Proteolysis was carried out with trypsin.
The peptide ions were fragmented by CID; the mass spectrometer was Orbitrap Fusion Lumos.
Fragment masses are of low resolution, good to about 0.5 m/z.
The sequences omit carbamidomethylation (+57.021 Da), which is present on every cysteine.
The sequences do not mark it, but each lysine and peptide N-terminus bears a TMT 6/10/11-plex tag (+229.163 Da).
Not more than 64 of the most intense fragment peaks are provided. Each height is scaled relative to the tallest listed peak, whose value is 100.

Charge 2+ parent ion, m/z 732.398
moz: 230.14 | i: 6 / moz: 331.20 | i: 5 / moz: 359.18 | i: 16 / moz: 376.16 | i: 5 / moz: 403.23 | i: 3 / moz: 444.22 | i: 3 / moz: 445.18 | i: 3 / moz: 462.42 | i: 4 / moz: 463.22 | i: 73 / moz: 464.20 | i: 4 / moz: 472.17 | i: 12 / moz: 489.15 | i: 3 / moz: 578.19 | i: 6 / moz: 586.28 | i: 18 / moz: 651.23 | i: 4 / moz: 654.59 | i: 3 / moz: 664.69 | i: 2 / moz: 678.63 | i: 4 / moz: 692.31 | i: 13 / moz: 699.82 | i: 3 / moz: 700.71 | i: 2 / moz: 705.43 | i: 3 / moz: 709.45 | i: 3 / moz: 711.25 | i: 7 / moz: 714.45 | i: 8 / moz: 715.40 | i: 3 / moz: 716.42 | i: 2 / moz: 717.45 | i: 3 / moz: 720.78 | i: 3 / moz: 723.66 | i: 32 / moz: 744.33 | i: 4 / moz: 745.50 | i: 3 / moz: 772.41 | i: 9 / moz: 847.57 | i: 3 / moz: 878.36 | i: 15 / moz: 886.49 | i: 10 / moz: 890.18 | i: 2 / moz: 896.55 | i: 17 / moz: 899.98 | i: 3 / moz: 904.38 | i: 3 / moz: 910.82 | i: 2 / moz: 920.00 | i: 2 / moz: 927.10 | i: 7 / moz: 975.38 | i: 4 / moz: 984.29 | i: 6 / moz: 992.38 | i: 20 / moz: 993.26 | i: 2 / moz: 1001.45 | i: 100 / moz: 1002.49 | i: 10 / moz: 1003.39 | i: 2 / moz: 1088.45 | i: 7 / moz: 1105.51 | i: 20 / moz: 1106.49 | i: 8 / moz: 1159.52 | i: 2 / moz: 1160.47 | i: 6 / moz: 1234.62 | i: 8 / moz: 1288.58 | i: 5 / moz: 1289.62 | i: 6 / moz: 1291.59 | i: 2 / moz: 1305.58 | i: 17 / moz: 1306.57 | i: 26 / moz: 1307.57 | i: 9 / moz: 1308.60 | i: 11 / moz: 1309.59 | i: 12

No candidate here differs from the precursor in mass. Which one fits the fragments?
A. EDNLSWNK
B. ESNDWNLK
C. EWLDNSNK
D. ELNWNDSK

ELNWNDSK, labeled D. Matches among the b and y ions: 4 for A, 7 for B, 6 for C and 14 for D.

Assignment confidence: secure, 99%
What each peak is:
1001.45  b6
463.22  y2
723.66  p-H2O 2+
1105.51  y7
992.38  y6
586.28  b3
359.18  b1
878.36  y5
692.31  y4
472.17  b2
886.49  b5
1002.49  b6 M+1
772.41  b4
1106.49  y7 M+1
578.19  y3
376.16  y1
331.20  a1
464.20  y2 M+1
975.38  y6-NH3
744.33  a4
444.22  a2
993.26  y6 M+1